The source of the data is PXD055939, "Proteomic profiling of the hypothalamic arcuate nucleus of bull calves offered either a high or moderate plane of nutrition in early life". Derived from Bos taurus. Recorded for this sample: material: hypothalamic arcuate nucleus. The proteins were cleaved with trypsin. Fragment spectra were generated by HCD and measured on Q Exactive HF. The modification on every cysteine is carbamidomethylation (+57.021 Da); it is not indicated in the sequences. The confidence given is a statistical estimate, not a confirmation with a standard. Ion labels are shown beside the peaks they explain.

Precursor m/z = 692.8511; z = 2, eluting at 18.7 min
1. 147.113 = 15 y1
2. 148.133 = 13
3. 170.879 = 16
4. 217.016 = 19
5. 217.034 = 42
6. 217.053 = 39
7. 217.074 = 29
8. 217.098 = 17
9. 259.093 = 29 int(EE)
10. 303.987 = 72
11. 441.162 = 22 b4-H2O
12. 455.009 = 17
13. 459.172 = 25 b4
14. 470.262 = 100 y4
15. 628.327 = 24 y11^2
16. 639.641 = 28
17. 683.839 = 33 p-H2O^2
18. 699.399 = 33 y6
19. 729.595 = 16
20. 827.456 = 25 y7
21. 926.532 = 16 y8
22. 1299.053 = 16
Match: EAEEVQTKPPEK
Posterior probability: 0.99
Modified residues: none | Theoretical neutral mass: 1383.6882 Da | Backbone bonds with an ion: 6 of 11 | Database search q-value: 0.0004 | Source protein: Artiodactyl-specific sub-telomeric protein (LOC508098, B3VNC2) | Protein positions: 122-133